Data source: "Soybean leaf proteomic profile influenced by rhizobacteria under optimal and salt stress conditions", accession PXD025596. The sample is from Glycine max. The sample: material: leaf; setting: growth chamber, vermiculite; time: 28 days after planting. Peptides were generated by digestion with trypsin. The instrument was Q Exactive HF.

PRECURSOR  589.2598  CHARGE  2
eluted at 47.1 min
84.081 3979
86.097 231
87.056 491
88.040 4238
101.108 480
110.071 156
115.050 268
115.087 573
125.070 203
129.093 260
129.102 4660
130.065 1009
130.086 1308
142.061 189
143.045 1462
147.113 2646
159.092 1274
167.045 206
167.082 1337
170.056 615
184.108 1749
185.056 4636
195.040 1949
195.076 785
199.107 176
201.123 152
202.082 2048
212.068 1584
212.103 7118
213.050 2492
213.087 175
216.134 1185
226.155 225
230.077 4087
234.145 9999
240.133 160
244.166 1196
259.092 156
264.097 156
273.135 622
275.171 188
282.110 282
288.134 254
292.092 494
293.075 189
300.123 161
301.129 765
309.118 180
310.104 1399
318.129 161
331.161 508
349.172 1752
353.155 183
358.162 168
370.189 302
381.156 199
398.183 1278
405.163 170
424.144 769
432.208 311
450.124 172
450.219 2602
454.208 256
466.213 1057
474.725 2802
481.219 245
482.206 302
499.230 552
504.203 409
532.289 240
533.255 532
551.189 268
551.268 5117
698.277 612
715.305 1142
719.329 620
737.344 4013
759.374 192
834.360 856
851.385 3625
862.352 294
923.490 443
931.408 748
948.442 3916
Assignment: DNPNWTTDSK
Confidence in the match: 0.99
Competing matches: none
Modifications: none
Formula: C49H72N14O20
Monoisotopic mass: 1176.5047 Da
Error: +0.3 ppm
Cleavages seen: 8 of 9
Order not shown by the fragments: D1-N2
Peaks accounted for: 147.11: y1, 234.15: y2, 349.17: y3, 450.22: y4, 551.27: y5, 737.34: y6, 851.39: y7, 948.44: y8, 474.73: y8²⁺, 230.08: b2, 129.10: y1-H2O, 130.09: y1-NH3, 216.13: y2-H2O, 331.16: y3-H2O, 432.21: y4-H2O, 533.26: y5-H2O, 719.33: y6-H2O, 834.36: y7-NH3, 931.41: y8-NH3, 466.21: y8-NH3²⁺, 212.07: b2-H2O, 213.05: b2-NH3, 309.12: b3-H2O, 310.10: b3-NH3, 424.14: b4-NH3, 88.04: a1, 202.08: a2, 184.11: NP-CO internal, 212.10: NP internal, 273.14: NW-CO internal, 288.13: WT internal, 301.13: NW internal, 318.13: TTD internal, 398.18: PNW internal, 405.16: TTDS internal, 499.23: PNWT internal, 715.31: PNWTTD internal, 84.08: Imm-K-NH3, 87.06: Imm-N, 101.11: Imm-K, 159.09: Imm-W